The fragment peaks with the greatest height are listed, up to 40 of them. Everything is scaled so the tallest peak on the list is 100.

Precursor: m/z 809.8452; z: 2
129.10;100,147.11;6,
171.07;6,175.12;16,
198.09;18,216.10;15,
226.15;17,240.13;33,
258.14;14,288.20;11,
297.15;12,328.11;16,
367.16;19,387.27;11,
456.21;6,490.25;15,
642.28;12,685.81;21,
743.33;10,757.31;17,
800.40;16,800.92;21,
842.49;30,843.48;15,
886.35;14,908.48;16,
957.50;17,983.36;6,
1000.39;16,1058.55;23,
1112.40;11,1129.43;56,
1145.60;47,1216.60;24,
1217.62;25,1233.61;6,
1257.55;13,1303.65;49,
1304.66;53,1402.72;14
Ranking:
  KPDDWDENEKIDD (0.99)
Chemical formula: C68H99N17O29
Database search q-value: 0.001
Identified fragments: [(1129.43, "b9"), (685.81, "b11++"), (757.31, "b6"), (226.15, "b2"), (1000.39, "b8"), (328.11, "PDD internal"), (490.25, "y4"), (886.35, "b7"), (642.28, "b5"), (1112.40, "b9-NH3"), (456.21, "b4")]

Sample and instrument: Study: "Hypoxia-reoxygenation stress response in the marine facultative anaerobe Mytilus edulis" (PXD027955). The origin of the sample is Mytilus edulis. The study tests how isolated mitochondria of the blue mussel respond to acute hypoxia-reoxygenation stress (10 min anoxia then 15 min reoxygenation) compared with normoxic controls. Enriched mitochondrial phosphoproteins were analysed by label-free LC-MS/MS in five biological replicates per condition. Conditions of this sample: material: digestive gland mitochondria; extract: phosphoprotein enrichment; treatment: normoxic control. Peptides were generated by digestion with trypsin. The mass spectrometer was Q Exactive.